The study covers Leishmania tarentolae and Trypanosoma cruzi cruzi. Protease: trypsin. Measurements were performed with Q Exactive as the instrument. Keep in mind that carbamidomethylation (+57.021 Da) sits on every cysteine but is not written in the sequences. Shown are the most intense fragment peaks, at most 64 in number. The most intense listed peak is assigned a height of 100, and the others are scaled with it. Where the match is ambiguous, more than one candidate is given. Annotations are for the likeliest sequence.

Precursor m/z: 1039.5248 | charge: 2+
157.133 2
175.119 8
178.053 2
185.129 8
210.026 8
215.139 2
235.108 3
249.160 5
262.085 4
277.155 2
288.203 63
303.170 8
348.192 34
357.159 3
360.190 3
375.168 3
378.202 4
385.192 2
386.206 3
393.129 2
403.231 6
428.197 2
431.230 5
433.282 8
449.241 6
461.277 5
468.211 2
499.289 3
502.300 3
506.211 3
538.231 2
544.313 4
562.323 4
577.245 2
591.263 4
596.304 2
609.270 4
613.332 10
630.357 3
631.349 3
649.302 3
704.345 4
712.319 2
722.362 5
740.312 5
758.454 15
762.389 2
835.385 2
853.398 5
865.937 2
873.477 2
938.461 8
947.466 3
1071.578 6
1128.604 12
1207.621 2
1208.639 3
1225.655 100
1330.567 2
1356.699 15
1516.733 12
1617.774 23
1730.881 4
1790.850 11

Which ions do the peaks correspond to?
175.119 = y1, 288.203 = y2, 403.231 = y3, 502.300 = y4, 630.357 = y5, 758.454 = y6, 873.477 = y7, 1071.578 = y9, 1128.604 = y10, 1225.655 = y11, 613.332 = y11++, 1356.699 = y12, 1516.733 = y13, 1617.774 = y14, 865.937 = y15++, 947.466 = y16++, 185.129 = b2, 348.192 = b3, 461.277 = b4, 562.323 = b5, 722.362 = b6, 853.398 = b7, 1790.850 = b16, 386.206 = y3-NH3, 1208.639 = y11-NH3, 938.461 = y16-H2O++, 544.313 = b5-H2O, 704.345 = b6-H2O, 835.385 = b7-H2O, 157.133 = a2, 433.282 = a4, 215.139 = int(IT), 235.108 = int(AY), 249.160 = int(YI-CO), 262.085 = int(TC), 277.155 = int(YI), 357.159 = int(ITC-H2O), 360.190 = int(YIT-H2O), 375.168 = int(ITC), 378.202 = int(YIT), 393.129 = int(TCM), 449.241 = int(AYIT), 468.211 = int(PGPTD), 506.211 = int(ITCM), 538.231 = int(YITC), 596.304 = int(PGPTDK)

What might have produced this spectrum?
IAYITCMPGPTDKQVDIR
Est. probability: 99%
Could also be: none found

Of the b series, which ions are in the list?
b2, b3, b4, b5, b6, b7 and b16.

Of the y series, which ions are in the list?
y1, y2, y3, y4, y5, y6, y7, y9, y10, y11, y12, y13, y14, y15 and y16.